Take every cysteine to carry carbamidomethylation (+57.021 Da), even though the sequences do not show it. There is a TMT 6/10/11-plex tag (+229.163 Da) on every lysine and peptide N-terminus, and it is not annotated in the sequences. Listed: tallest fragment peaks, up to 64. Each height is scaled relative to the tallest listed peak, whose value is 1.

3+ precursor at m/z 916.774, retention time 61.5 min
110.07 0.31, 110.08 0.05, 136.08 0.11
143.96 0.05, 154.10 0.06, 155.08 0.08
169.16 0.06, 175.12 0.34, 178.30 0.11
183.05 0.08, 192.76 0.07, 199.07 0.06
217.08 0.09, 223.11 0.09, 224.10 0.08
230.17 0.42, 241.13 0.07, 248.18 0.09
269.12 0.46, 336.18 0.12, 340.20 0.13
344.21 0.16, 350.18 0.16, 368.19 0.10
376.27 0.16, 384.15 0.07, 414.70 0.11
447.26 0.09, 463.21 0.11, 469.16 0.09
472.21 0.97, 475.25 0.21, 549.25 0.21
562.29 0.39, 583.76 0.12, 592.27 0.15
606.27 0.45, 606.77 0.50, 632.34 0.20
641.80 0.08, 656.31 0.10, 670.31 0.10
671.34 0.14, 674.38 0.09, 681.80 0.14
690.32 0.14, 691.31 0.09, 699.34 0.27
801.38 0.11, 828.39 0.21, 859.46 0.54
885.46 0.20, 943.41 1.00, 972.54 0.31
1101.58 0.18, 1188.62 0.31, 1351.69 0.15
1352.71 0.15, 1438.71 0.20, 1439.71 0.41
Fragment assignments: 110.07 immonium H; 136.08 immonium Y; 155.08 int PG; 175.12 y1; 199.07 int SE-H2O; 217.08 int SE; 230.17 whole tag; 269.12 int PGN; 344.21 b1; 350.18 b4²⁺; 368.19 int PGNV; 384.15 int DPGN; 414.70 b5²⁺; 447.26 a2; 463.21 b6-H2O²⁺; 469.16 int SHED; 472.21 b6²⁺; 475.25 b2; 549.25 b8²⁺; 562.29 b3; 606.27 b9²⁺; 606.77 b9²⁺ M+1; 632.34 y5; 671.34 a4; 690.32 b11-H2O²⁺; 699.34 b4; 828.39 b5; 859.46 y8; 943.41 b6; 972.54 y9; 1101.58 y10; 1188.62 y11; 1351.69 y12; 1438.71 y13
Candidates: {"NMSHEDPGNVSYSEIGGLSEQIR": 0.99}
Mods: only the fixed ones; Chemical formula: C112[13C]4H183N32[15N]O42S; Organism: Homo sapiens; Measured neutral mass: 2747.300 Da; Order taken from the database: P7-G8, G16-L18, S19-I22

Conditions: Organisms in this study: Homo sapiens and Mus musculus. Proteolysis: trypsin. The technique used to fragment the peptides was HCD.